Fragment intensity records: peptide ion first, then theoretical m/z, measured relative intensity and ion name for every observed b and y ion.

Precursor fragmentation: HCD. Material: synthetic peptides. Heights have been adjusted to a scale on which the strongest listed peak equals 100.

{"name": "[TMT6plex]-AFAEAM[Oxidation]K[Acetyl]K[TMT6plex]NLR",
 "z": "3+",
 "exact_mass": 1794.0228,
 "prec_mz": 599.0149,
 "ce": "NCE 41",
 "ions": [[648.355, 100, "b(4)"], [175.119, 79, "y(1)"], [301.207, 67, "b(1)"], [519.313, 62, "b(3)"], [719.393, 54, "b(5)"], [448.276, 53, "b(2)"], [465.308, 22, "y(5)^2"], [402.246, 15, "y(3)"], [380.256, 11, "y(4)^2"], [288.203, 10, "y(2)"], [759.504, 8, "y(4)"], [1276.724, 5, "y(8)"], [638.866, 4, "y(8)^2"]]}

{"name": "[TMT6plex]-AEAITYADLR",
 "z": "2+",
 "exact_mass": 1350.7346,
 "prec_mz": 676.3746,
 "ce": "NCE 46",
 "ions": [[288.203, 100, "y(2)"], [175.119, 57, "y(1)"], [501.287, 46, "b(3)"], [430.250, 45, "b(2)"], [614.371, 21, "b(4)"], [301.207, 17, "b(1)"], [715.419, 12, "b(5)"], [403.230, 2, "y(3)"], [878.482, 2, "b(6)"], [922.499, 2, "y(8)"], [1064.546, 2, "b(8)"], [637.330, 1, "y(5)"], [738.378, 1, "y(6)"], [851.462, 1, "y(7)"]]}

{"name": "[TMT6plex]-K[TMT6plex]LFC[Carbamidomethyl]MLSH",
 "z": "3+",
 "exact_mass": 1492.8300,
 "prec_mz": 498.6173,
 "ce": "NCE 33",
 "ions": [[156.077, 100, "y(1)"], [569.829, 69, "b(5)^2"], [504.309, 64, "b(4)^2"], [626.372, 41, "b(6)^2"], [243.109, 33, "y(2)"], [669.888, 33, "b(7)^2"], [424.294, 14, "b(3)^2"], [350.760, 9, "b(2)^2"], [294.218, 5, "b(1)^2"], [356.193, 2, "y(3)"], [587.428, 2, "b(1)"], [1007.611, 1, "b(4)"], [1138.652, 1, "b(5)"]]}

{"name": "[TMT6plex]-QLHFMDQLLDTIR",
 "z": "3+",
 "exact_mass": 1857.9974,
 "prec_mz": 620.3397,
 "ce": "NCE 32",
 "ions": [[304.690, 100, "b(3)^2"], [378.224, 57, "b(4)^2"], [501.257, 57, "b(6)^2"], [565.287, 56, "b(7)^2"], [120.081, 53, "imm F"], [608.372, 53, "b(3)"], [617.362, 49, "y(5)"], [973.531, 46, "y(8)"], [471.313, 35, "b(2)"], [1104.572, 35, "y(9)"], [730.446, 28, "y(6)"], [858.504, 25, "y(7)"], [389.251, 23, "y(3)"], [504.278, 22, "y(4)"], [621.829, 17, "b(8)^2"], [1251.640, 13, "y(10)"], [175.119, 12, "y(1)"], [443.744, 12, "b(5)^2"], [358.229, 9, "b(1)"], [735.884, 8, "b(10)^2"], [755.440, 8, "b(4)"], [1001.508, 8, "b(6)"], [678.371, 4, "b(9)^2"], [886.481, 3, "b(5)"], [288.203, 2, "y(2)"], [626.324, 2, "y(10)^2"], [694.853, 2, "y(11)^2"], [786.408, 2, "b(11)^2"], [1129.566, 2, "b(7)"]]}

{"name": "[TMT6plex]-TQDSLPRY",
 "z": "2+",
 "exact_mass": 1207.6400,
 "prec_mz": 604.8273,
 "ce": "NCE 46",
 "ions": [[574.303, 100, "b(3)"], [661.335, 52, "b(4)"], [635.351, 38, "y(5)"], [435.235, 16, "y(3)"], [459.276, 16, "b(2)"], [331.218, 15, "b(1)"], [774.419, 11, "b(5)"], [548.319, 4, "y(4)"], [750.378, 4, "y(6)"], [182.081, 3, "y(1)"], [878.437, 3, "y(7)"], [338.182, 2, "y(2)"], [514.290, 1, "b(7)^2"]]}

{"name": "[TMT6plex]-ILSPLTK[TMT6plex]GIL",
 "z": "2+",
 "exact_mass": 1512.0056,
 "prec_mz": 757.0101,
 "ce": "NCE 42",
 "ions": [[343.254, 100, "b(1)"], [456.338, 50, "b(2)"], [543.370, 38, "b(3)"], [970.650, 21, "y(7)"], [659.465, 14, "y(4)"], [760.513, 14, "y(5)"], [634.921, 12, "b(8)^2"], [1057.682, 11, "y(8)"], [753.507, 9, "b(5)"], [606.410, 8, "b(7)^2"], [1170.766, 8, "y(9)"], [854.555, 5, "b(6)"], [691.463, 4, "b(9)^2"], [873.597, 2, "y(6)"], [640.423, 1, "b(4)"]]}

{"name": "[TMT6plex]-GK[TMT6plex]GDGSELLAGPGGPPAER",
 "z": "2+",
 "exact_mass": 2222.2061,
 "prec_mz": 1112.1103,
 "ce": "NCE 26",
 "ions": [[816.498, 100, "b(4)"], [1407.723, 94, "y(15)"], [175.119, 35, "y(1)"], [837.421, 28, "y(9)"], [1089.594, 27, "b(7)"], [1315.762, 26, "b(9)"], [1386.799, 23, "b(10)"], [908.458, 21, "y(10)"], [1202.678, 19, "b(8)"], [780.400, 18, "y(8)"], [1134.627, 17, "y(12)"], [569.304, 16, "y(5)"], [1443.821, 16, "b(11)"], [1654.917, 15, "b(14)"], [827.962, 13, "b(14)^2"], [1021.543, 13, "y(11)"], [644.450, 12, "b(2)"], [1579.771, 12, "y(17)"], [1025.054, 11, "b(18)^2"], [960.551, 10, "b(6)"], [969.018, 10, "y(18)^2"], [626.326, 8, "y(6)"], [701.471, 6, "b(3)"], [722.414, 6, "b(11)^2"], [1597.895, 5, "b(13)"], [658.385, 4, "b(9)^2"], [1263.669, 4, "y(13)"], [287.192, 3, "b(1)"], [304.162, 3, "y(2)"], [472.251, 3, "y(4)"], [799.451, 3, "b(13)^2"], [873.519, 3, "b(5)"], [1350.701, 3, "y(14)"]]}

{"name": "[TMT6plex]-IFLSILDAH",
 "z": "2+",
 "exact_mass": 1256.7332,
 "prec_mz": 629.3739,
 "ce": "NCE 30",
 "ions": [[156.077, 100, "y(1)"], [227.114, 62, "y(2)"], [1031.634, 58, "b(7)"], [1102.671, 36, "b(8)"], [690.439, 26, "b(4)"], [803.523, 23, "b(5)"], [342.141, 15, "y(3)"], [343.254, 13, "b(1)"], [603.407, 13, "b(3)"], [916.607, 13, "b(6)"], [455.225, 10, "y(4)"], [490.323, 9, "b(2)"]]}

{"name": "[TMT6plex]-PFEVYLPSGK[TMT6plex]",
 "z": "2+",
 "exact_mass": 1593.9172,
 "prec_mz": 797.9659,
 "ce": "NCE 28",
 "ions": [[617.382, 100, "y(4)"], [978.550, 42, "b(6)"], [702.402, 33, "b(4)"], [603.334, 31, "b(3)"], [865.466, 30, "b(5)"], [893.529, 28, "y(6)"], [730.466, 25, "y(5)"], [992.598, 13, "y(7)"], [474.291, 10, "b(2)"], [376.276, 6, "y(1)"], [433.297, 6, "y(2)"], [1121.640, 4, "y(8)"], [520.329, 3, "y(3)"], [1268.709, 2, "y(9)"], [1162.635, 1, "b(8)"], [1219.656, 1, "b(9)"]]}

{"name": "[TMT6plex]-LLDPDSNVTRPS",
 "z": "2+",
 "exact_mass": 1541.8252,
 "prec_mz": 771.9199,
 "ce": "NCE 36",
 "ions": [[571.365, 100, "b(3)"], [972.474, 64, "y(9)"], [343.254, 41, "b(1)"], [760.395, 37, "y(7)"], [203.103, 17, "y(2)"], [456.338, 17, "b(2)"], [783.445, 13, "b(5)"], [670.872, 10, "b(10)^2"], [984.520, 7, "b(7)"], [1200.585, 5, "y(11)"], [1087.501, 4, "y(10)"], [359.204, 3, "y(3)"], [460.251, 3, "y(4)"], [673.363, 3, "y(6)"], [559.320, 2, "y(5)"], [870.477, 2, "b(6)"], [1083.588, 2, "b(8)"], [719.399, 1, "b(11)^2"], [875.422, 1, "y(8)"]]}